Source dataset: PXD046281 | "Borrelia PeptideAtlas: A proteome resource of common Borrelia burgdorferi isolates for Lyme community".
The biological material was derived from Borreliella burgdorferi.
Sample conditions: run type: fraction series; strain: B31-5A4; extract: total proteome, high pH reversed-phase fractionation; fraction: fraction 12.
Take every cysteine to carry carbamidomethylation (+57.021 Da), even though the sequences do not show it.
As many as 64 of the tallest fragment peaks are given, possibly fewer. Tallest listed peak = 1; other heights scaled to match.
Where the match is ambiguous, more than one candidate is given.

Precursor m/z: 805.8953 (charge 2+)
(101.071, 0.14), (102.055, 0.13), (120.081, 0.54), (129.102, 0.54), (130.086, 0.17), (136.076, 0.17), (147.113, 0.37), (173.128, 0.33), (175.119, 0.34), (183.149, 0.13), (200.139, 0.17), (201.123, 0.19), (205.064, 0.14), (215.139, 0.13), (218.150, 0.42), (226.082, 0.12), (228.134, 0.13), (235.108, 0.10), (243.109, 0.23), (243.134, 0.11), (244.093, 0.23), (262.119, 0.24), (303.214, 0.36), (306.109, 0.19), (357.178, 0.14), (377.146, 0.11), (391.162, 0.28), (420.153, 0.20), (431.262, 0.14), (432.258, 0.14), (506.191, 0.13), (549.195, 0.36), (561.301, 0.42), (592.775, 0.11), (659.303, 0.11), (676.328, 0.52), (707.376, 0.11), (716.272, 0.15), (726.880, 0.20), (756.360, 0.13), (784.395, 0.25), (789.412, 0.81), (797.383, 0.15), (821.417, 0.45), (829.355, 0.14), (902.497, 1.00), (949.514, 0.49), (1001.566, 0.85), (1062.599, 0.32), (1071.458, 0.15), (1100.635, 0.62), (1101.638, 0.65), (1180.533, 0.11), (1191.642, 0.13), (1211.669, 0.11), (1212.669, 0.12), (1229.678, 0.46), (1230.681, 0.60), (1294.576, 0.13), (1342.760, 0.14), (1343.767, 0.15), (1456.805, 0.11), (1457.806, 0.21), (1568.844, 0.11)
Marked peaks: y1 +K 147.11, y2 +A 218.15, y4 +NV 431.26, y6 +FE 707.38, y7 +N 821.42, y8 +K 949.51, y9 +L 1062.60, y10 +E 1191.64, b3 +[Acetyl]-DFN[Deamidated] 420.15, b4 +E 549.20, b9 1180.53, b10 +N 1294.58, y1-H2O 129.10, y1-NH3 130.09, y2-H2O 200.14, y2-NH3 201.12, prec-NH3^2+ 797.38, NFE internal 391.16, imm(E) 102.06, imm(F) 120.08
ID: [Acetyl]-DFN[Deamidated]ELKNFENVAK (prob. 0.90)
Modified residues: acetylation on the N-terminus and deamidation on N3
Monoisotopic mass: 1609.7624 Da
Error: +8.5 ppm
Intensity explained: 31%
Cleavages seen: 9 of 12
Precursor neutral mass: 1609.776 Da